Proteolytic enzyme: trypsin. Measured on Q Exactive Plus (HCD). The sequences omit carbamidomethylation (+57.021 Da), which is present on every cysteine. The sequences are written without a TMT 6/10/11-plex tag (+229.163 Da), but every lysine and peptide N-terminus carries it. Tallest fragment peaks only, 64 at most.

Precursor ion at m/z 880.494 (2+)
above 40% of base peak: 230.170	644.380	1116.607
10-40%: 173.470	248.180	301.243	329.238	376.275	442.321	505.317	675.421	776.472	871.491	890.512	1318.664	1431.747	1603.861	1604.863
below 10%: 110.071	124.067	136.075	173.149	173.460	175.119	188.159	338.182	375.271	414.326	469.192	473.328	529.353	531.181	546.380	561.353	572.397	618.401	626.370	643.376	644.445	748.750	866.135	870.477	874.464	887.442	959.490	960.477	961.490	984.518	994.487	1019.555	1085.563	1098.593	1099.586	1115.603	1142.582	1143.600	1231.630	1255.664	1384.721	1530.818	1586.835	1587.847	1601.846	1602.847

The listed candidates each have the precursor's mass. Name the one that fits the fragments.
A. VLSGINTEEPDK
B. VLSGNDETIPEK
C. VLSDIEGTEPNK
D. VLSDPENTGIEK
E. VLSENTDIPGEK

Option D, VLSDPENTGIEK.

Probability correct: 99%
Assignments:
644.380 b4
1116.607 y8
230.170 intact tag
329.238 b1
376.275 y1
442.321 b2
505.317 y2
1431.747 y11
871.491 p-H2O^2
675.421 y4
301.243 a1
890.512 y6
1318.664 y10
776.472 y5
529.353 b3
1231.630 y9
1255.664 b10
1384.721 b11
984.518 b7
1142.582 b9
1085.563 b8
870.477 b6
1019.555 y7
1099.586 y8-NH3
1098.593 y8-H2O
618.401 y3
414.326 a2
626.370 b4-H2O